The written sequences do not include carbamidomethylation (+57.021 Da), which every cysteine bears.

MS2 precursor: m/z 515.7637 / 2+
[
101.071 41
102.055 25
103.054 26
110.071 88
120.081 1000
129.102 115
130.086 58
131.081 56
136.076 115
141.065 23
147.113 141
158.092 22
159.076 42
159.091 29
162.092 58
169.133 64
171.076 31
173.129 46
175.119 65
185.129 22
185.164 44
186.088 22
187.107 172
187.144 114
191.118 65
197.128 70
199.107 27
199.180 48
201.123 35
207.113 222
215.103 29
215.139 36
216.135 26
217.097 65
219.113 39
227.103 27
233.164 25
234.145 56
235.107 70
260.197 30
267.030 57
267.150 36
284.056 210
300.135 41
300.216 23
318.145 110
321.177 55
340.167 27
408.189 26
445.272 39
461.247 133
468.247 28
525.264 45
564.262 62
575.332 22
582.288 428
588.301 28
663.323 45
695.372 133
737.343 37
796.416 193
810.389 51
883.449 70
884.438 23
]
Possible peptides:
- FSTIGGFSSK: 99%
Modified residues: none | Molecular formula: C47H71N11O15 | Precursor error: -0.3 ppm | Explained intensity: 58% | Taxon: Danio rerio | Residues whose order the peaks leave open: none
Interpreted peaks:
  147.113 y(1)
  234.145 y(2)
  321.177 y(3)
  468.247 y(4)
  525.264 y(5)
  582.288 y(6)
  695.372 y(7)
  796.416 y(8)
  883.449 y(9)
  235.107 b(2)
  129.102 y(1)-18
  130.086 y(1)-17
  216.135 y(2)-18
  217.097 b(2)-18
  318.145 b(3)-18
  207.113 a(2)
  187.144 internal TI-28
  197.128 internal TI-18
  215.139 internal TI
  120.081 imm(F)

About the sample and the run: Taxon: Danio rerio. Sample conditions: material: larval heads. Proteins were digested with trypsin. Measured on Q Exactive. Note that fragments of known charge are reported as if singly charged.